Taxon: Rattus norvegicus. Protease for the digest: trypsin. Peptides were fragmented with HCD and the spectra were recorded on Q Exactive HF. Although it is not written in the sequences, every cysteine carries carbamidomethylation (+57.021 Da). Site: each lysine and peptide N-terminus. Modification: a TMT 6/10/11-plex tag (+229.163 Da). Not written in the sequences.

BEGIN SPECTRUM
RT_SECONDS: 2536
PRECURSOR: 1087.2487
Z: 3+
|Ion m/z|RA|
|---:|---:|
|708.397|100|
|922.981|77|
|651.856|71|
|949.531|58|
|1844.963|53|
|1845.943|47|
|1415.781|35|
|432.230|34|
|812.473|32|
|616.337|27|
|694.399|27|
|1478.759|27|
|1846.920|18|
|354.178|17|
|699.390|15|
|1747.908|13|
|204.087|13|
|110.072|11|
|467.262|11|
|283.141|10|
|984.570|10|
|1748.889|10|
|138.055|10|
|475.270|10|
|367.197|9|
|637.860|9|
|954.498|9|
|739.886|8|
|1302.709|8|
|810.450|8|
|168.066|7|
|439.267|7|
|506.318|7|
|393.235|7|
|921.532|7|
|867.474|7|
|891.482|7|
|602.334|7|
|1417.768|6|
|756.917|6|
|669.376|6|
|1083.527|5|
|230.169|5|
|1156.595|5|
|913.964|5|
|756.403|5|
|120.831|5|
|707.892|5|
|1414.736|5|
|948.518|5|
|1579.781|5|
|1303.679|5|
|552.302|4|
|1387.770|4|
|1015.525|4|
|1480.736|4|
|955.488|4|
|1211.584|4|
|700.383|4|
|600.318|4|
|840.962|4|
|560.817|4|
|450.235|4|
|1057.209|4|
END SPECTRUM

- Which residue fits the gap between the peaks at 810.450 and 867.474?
  The match is glycine (G): gap 57.024, residue mass 57.021.

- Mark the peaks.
  y5 616.337
y7 +PP 810.450
y8 +G 867.474
y9 +S 954.498
y10 +E 1083.527
y11 +Q 1211.584
y14 +PGL 1478.759
y14(2+) 739.886
y15 +T 1579.781
y17 +PA 1747.908
y18 +P 1844.963
y18(2+) 922.981
y28(2+) 1414.736
b2 +SD 432.230
b4 +PA 600.318
b5 +V 699.390
b6 +L 812.473
b7 +H 949.531
b7(2+) 475.270
b9(2+) +PG 552.302
b11 +QA 1302.709
b11(2+) 651.856
b12 +L 1415.781
b12(2+) 708.397
b13(2+) +P 756.917
b15(2+) +PA 840.962
b16(2+) +T 891.482
y18-18(2+) 913.964
a7 921.532
internal PGQ 283.141
internal PGQA 354.178
internal PPAT 367.197
internal PGQAL 467.262
immonium H 110.072
whole tag 230.169

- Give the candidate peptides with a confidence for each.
  1. SDPAVLHPGQALPPATPGLQESGPPLQEAR	0.99

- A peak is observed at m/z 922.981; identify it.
  The peak at m/z 922.981 is y18(2+): the last 18 residues (PPATPGLQESGPPLQEAR), charge 2+.